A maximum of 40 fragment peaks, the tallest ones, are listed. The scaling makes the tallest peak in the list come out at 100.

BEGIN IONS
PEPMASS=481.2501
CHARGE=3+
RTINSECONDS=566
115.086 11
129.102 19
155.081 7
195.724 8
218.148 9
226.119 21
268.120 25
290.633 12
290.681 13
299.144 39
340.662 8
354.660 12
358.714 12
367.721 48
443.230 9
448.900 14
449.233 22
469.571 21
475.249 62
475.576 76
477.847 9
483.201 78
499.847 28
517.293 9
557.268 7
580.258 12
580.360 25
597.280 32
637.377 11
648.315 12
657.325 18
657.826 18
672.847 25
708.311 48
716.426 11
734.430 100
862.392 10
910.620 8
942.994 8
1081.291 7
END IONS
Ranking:
1. PPC(cam)QPQPGPHKAK [confident, 99%]
Modified residues: carbamidomethylation on C3
Chemical formula: C63H100N20O17S
Calculated mass: 1440.7296 Da
Precursor error: -0.8 ppm
Intensity explained: 66%
Bonds covered: 8 of 12
Precursor neutral mass: 1440.728 Da
Ion assignments:
218.148,y2
580.360,y5
290.681,y5^2+
637.377,y6
734.430,y7
367.721,y7^2+
672.847,y12^2+
448.900,y12^3+
483.201,b4
580.258,b5
708.311,b6
862.392,b8
648.315,b12^2+
129.102,y1-18
475.249,p-18^3+
475.576,p-17^3+
155.081,int(PG)
226.119,int(QP)
449.233,y12^3+ 13C

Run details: Conditions of this sample: run type: standard. Fragmentation mode: HCD. Material: synthetic peptides.